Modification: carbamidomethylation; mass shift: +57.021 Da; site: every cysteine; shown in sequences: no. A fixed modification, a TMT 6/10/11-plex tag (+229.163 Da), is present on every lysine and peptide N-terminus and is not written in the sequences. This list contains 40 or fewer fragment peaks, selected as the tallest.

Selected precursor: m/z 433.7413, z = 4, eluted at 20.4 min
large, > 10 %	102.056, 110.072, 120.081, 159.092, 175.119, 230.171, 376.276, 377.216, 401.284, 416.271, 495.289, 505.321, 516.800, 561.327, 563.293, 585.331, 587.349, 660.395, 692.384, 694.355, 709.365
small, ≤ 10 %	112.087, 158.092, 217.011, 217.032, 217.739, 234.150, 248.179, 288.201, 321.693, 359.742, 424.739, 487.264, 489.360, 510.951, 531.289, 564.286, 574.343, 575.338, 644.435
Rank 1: ICKGDHWTTR, strong, 90%
Elemental formula: C70[13C]8H124N20[15N]2O20S
Precursor error: +4.0 ppm
Share of listed intensity explained: 43%
Bond coverage: 4 of 9
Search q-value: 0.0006
Protein: Eukaryotic translation initiation factor 3 subunit G (Eif3g, Q5RK09)
Residues: 159-168
Species: Rattus norvegicus
Labelled peaks: 110.072 imm(H); 175.119 y1; 516.800 b5 2+; 230.171 whole tag; 159.092 imm(W); 377.216 y3; 563.293 y4; 585.331 b6 2+; 158.092 y1-NH3; 112.087 imm(R-NH3)

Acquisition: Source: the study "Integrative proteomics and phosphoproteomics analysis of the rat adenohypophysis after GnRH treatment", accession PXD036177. In terms of species, the sample is from Rattus norvegicus. Sample details: material: adenohypophysis; multiplexed conditions: negative control and GnRH (gonadorelin) treated. Enzyme: trypsin. Tandem mass spectra were obtained on Q Exactive HF by means of HCD fragmentation.